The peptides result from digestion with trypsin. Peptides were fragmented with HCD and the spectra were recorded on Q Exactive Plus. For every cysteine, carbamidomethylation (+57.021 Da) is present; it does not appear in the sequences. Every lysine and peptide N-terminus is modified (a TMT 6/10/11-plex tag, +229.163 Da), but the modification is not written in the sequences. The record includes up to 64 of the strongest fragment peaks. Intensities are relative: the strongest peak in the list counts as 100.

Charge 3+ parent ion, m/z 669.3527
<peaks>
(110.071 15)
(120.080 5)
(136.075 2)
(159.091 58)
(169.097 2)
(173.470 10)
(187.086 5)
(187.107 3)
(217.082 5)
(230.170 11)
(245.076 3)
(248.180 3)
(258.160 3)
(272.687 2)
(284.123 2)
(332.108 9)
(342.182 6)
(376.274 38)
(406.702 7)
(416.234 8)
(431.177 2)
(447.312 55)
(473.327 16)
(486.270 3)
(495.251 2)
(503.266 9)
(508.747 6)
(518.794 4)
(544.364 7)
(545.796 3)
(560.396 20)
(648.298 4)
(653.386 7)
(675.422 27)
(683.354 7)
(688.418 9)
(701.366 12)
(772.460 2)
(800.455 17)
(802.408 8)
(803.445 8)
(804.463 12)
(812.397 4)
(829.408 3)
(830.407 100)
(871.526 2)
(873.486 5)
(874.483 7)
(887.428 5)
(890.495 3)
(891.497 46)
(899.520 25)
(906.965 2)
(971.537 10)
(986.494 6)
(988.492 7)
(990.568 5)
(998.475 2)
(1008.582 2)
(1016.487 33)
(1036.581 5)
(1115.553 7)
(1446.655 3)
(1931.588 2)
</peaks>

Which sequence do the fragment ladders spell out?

The neutral mass calculated from the precursor m/z 669.3527 and charge 3+ is 2005.036 Da.

The y series goes from the C-terminus, and its starting value is water plus a proton (19.018):
y1 376.274: +357.256 = K(+229.16)
y2 447.312: +71.038 = A
y3 560.396: +113.084 = L/I
y4 675.422: +115.026 = D
y5 804.463: +129.041 = E
y6 891.497: +87.034 = S
y7 990.568: +99.071 = V
Intact peptide (MH+) less the final y ion: 1015.48 = an unresolved gap

Starting from a proton (1.007), the b series reads from the N-terminus:
b? 416.234: +415.227 = possibly W, or A + D, or E + G, after taking off the terminal +229.16
b? 503.266: +87.032 = S
b? 701.366: +198.100 = possibly P + T
b? 830.407: +129.041 = E
b? 1016.487: +186.080 = W
b? 1115.553: +99.066 = V
b? 1446.655: +331.102 = an unresolved gap
How far from the last b ion to MH+ minus water? 541.38 = an unresolved gap

These singly charged ions give only part of the sequence: <415.227>S<198.100>EWVSEDLAK. L stands for leucine or isoleucine, which have the same mass.

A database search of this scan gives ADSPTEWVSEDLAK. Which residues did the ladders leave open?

415.227 = (+229.16)-AD (calculated 415.227)
198.100 = PT (calculated 198.100)
The whole peptide comes to 2005.041 Da, against 2005.036 measured.

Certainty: very strong, 99%
Peak annotations:
- W immonium, 159.091
- internal-VS-H2O, 169.097
- internal-VS, 187.107
- internal-SE, 217.082
- intact tag, 230.170
- internal-ED, 245.076
- internal-SED, 332.108
- y1, 376.274
- b2, 416.234
- internal-VSED, 431.177
- y2, 447.312
- b3, 503.266
- y3, 560.396
- y4, 675.422
- b5-H2O, 683.354
- b5, 701.366
- a6, 802.408
- y5, 804.463
- b6-H2O, 812.397
- b6, 830.407
- y6-H2O, 873.486
- y6, 891.497
- a7, 988.492
- y7, 990.568
- b7-H2O, 998.475
- b7, 1016.487
- b8, 1115.553
- b11, 1446.655